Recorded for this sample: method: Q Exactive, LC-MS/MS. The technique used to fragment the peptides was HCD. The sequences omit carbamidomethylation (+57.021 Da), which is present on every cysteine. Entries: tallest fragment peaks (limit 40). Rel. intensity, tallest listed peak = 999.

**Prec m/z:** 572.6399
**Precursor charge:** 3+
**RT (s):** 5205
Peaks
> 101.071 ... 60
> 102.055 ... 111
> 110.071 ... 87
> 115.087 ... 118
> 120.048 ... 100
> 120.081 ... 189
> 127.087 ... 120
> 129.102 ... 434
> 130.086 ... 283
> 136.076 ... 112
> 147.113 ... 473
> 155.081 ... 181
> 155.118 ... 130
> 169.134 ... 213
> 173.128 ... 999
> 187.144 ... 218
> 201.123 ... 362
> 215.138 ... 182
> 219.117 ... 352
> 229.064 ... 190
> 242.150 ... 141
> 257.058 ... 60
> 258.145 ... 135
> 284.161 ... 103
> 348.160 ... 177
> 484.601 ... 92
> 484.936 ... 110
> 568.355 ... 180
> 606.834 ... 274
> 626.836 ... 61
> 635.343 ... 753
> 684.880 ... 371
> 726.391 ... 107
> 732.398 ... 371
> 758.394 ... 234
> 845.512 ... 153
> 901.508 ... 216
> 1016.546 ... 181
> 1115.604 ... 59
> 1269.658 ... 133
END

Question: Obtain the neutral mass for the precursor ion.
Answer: A neutral mass of 1714.898 Da follows from (m/z − 1.00728) × 3.

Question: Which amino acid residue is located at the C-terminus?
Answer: Lysine, i.e. K.

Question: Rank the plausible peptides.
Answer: SLM(ox)VGPVDEVRELQK (99%)

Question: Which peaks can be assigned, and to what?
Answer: y(1) +K (147.113) | y(7) (901.508) | y(8) +D (1016.546) | y(9) +V (1115.604) | y(10)²⁺ +P (606.834) | y(11)²⁺ +G (635.343) | y(12)²⁺ +V (684.880) | y(13)²⁺ +M(ox) (758.394) | b(2) +SL (201.123) | b(3) +M(ox) (348.160) | y(1)-H2O (129.102) | y(1)-NH3 (130.086) | y(2)-NH3 (258.145) | y(11)-NH3²⁺ (626.836) | y(13)-CH4SO²⁺ (726.391) | b(3)-CH4SO (284.161) | a(2) (173.128) | internal GP-CO (127.087) | internal GP (155.081) | internal LQ (242.150) | imm Q (101.071) | imm E (102.055)

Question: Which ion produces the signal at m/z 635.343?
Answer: The ion y(11)²⁺ gives the peak at m/z 635.343; it corresponds to the last 11 residues (GPVDEVRELQK), charge 2+.

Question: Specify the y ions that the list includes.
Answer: y1, y7, y8, y9, y10, y11, y12 and y13.

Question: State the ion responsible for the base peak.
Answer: It is a(2) at m/z 173.128: the first 2 residues (SL), charge 1+, minus CO.